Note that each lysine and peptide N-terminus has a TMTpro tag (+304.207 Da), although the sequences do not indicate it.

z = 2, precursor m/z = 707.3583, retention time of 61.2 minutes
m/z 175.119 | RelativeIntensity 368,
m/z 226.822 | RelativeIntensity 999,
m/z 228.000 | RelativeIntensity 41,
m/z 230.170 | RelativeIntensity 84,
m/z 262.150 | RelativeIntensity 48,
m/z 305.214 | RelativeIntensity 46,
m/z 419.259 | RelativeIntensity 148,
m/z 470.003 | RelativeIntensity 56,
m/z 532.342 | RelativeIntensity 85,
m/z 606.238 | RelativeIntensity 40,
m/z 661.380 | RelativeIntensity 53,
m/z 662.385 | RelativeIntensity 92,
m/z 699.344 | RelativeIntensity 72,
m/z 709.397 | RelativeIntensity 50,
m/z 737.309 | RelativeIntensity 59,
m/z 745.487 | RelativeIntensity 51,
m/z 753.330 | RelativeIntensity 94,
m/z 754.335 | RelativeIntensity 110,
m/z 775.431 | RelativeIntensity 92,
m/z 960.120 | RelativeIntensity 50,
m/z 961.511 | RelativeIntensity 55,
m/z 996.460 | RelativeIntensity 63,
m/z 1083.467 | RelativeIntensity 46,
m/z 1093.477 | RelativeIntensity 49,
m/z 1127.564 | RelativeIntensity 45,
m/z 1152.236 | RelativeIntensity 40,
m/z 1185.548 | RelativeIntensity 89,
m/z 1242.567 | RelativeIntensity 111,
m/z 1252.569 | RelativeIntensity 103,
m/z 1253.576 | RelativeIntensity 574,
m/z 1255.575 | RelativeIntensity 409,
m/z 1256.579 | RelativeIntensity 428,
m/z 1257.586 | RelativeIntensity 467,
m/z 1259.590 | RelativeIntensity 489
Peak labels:
* 175.119 = y1 +R
* 753.330 = y5
* 419.259 = b1 +N
* 532.342 = b2 +L
* 661.380 = b3 +E
* 775.431 = b4 +N
* 961.511 = b5 +W
* 305.214 = cleaved tag
Likeliest peptide: NLENWYDR (confidence 99%)
Mods: only the fixed ones; Share of listed intensity explained: 17%; Organism: Bdellovibrio bacteriovorus; Residues the ladder does not order: Y6-D7

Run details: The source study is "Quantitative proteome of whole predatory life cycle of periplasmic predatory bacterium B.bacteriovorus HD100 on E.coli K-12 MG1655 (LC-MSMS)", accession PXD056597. The biological source of the sample is Bdellovibrio bacteriovorus HD100. Experimental condition: strain: HD100 and K-12 MG1655; material: cell pellet; genotype: wild type; medium: Ca/HEPES buffer. Proteins were cut into peptides with trypsin. Source instrument: Orbitrap Fusion Lumos.